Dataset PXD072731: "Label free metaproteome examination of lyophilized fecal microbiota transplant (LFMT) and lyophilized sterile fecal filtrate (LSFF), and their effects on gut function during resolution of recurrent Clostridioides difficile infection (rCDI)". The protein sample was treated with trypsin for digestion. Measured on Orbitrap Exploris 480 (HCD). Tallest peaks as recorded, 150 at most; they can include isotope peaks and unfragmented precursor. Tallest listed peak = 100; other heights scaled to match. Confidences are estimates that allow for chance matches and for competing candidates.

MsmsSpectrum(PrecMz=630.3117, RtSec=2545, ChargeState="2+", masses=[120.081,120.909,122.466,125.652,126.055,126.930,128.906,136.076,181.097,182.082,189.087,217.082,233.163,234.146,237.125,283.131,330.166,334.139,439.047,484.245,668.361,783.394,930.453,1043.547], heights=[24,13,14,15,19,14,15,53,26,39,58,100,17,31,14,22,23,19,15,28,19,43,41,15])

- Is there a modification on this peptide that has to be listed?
  No modification to report.

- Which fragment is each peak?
  y(2) +SK at 234.146, y(4) +SY at 484.245, y(6) +AI at 668.361, y(7) +D at 783.394, y(8) +F at 930.453, y(9) +L at 1043.547, b(2) +SE at 217.082, b(3) +L at 330.166, a(2) at 189.087, internal FDA at 334.139, F immonium at 120.081, Y immonium at 136.076

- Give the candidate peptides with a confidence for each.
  {"SELFDAISYSK": "99%"}

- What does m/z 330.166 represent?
  At m/z 330.166: b(3), corresponding to the first 3 residues (SEL), charge 1+.